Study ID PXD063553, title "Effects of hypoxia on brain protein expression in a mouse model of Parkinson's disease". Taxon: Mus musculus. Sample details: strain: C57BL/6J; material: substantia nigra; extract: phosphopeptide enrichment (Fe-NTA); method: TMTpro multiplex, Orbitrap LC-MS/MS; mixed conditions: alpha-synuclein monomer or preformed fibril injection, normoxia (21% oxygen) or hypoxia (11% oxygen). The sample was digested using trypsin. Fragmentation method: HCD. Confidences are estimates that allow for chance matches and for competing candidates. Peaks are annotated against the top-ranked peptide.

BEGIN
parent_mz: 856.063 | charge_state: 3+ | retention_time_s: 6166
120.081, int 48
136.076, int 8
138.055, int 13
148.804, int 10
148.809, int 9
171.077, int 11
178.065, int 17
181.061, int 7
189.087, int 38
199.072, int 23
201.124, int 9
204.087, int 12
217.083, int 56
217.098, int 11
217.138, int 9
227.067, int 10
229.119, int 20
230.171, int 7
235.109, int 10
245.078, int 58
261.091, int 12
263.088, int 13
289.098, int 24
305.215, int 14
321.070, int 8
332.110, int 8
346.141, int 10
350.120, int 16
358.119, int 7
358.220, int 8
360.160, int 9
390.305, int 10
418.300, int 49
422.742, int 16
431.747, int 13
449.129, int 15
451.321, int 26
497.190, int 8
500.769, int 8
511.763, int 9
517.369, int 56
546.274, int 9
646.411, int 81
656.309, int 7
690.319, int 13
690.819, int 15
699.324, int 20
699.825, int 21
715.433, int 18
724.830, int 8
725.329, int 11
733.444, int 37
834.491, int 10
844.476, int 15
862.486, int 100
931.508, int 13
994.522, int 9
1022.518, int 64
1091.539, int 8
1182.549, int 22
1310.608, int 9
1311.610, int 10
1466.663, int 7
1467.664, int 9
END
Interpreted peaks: 263.088 y2 +ED, 350.120 y3 +S, 497.190 y4 +F, 418.300 b1 +(tmtpro)-L, 517.369 b2 +V, 646.411 b3 +E, 733.444 b4 +S, 862.486 b5 +E, 1022.518 b6 +C(cam), 1182.549 b7 +C(cam), 1310.608 b8 +Q, 245.078 y2-H2O, 332.110 y3-H2O, 715.433 b4-H2O, 844.476 b5-H2O, 1466.663 b10-H2O, 390.305 a1, 834.491 a5, 994.522 a6, 189.087 internal-ES-CO, 199.072 internal-ES-H2O, 201.124 internal-SL, 217.083 internal-ES, 217.098 internal-FS-H2O, 229.119 internal-VE, 235.109 internal-FS, 261.091 internal-EM, 289.098 internal-C(cam)Q, 321.070 internal-C(cam)C(cam), 360.160 internal-VEM, 449.129 internal-C(cam)C(cam)Q, 120.081 imm F, 305.215 intact tag, 1311.610 b8 iso1, 1467.664 b10-H2O iso1
Candidate: (tmtpro)-LVESEC(cam)C(cam)QSSLVEMIFSED (confidence 0.99)
Mods: a TMTpro tag on the N-terminus, carbamidomethylation on C6 and carbamidomethylation on C7
Theoretical neutral mass: 2565.1609 Da
Intensity explained: 73%
Taxon: Mus musculus
Measured neutral mass: 2565.167 Da